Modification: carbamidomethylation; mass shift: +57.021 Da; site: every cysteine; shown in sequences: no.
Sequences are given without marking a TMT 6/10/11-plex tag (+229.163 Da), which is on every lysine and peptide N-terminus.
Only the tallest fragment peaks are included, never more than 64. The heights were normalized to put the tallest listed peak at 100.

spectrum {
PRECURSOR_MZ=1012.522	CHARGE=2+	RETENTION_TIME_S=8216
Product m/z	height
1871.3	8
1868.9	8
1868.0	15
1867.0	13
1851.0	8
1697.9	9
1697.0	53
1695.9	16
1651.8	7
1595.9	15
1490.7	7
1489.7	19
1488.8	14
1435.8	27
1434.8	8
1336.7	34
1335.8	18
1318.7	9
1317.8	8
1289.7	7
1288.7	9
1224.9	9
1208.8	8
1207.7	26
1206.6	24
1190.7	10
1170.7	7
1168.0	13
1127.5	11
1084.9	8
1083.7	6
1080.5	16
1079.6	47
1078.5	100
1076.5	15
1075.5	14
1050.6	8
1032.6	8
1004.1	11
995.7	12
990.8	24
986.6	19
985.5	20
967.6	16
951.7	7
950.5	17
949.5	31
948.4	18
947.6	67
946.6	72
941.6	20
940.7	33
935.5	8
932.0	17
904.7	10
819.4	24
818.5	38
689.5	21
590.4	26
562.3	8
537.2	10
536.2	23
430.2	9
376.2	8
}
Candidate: VTCVEMEPLAEYVVR (0.99)
Calculated mass: 2023.0321 Da
Matched intensity: 47%
Cleavages seen: 10 of 14
Peak labels:
1078.5  b7
946.6  y8
1079.6  b7 M+1
818.5  b5
949.5  b6
590.4  b3
819.4  b5 M+1
1206.6  y10
536.2  y4
689.5  b4
1335.8  y11
950.5  b6 M+1
1695.9  y14
1488.8  b11
1075.5  y9
537.2  y4 M+1
430.2  b2
1318.7  y11-NH3
1288.7  b9
1434.8  y12
1317.8  y11-H2O
1050.6  a7
562.3  a3
1289.7  b9 M+1
1651.8  b12

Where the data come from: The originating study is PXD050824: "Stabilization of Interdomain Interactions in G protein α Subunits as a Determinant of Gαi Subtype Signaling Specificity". The sample originates from Homo sapiens. The protein sample was treated with trypsin for digestion. Fragment spectra were generated by CID and measured on Orbitrap Fusion. Fragment tolerance: 0.5 m/z.